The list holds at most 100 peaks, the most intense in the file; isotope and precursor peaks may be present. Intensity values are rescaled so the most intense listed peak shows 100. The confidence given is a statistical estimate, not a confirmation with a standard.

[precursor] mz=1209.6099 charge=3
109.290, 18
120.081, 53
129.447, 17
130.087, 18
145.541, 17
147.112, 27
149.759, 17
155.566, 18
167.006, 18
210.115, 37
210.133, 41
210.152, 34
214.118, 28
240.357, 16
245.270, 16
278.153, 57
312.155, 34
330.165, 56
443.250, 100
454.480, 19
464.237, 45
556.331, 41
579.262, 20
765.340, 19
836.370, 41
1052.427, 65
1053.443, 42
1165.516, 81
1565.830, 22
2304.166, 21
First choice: LTDLILQENVNVMFATTALFNLLTDAGEDWMK (fairly high, 90%)
Modifications: none
Molecular formula: C163H256N38O51S2
Monoisotopic mass: 3625.8048 Da
Precursor mass error: +0.8 ppm
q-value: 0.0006
From protein: Surfactin synthase subunit 3 (srfAC, Q08787)
Protein positions: 689-720
Species: Bacillus subtilis
Measured neutral mass: 3625.808 Da
Residues whose order the peaks leave open: L1-D3, L6-L22, T24-D25, A26-E28
Peak labels: 120.081 F immonium, 130.087 y1-NH3, 147.112 y1, 214.118 NV internal, 278.153 y2, 312.155 b3-H2O, 330.165 b3, 443.250 b4, 464.237 y3, 556.331 b5, 579.262 y4, 836.370 y7, 1052.427 y9, 1165.516 y10

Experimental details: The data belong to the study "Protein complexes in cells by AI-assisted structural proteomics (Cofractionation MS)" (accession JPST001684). The sample analysed here came from Bacillus subtilis subsp. subtilis str. 168. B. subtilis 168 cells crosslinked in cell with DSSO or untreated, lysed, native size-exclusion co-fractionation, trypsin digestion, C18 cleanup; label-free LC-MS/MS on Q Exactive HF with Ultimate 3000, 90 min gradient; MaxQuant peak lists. Proteolysis was carried out with trypsin.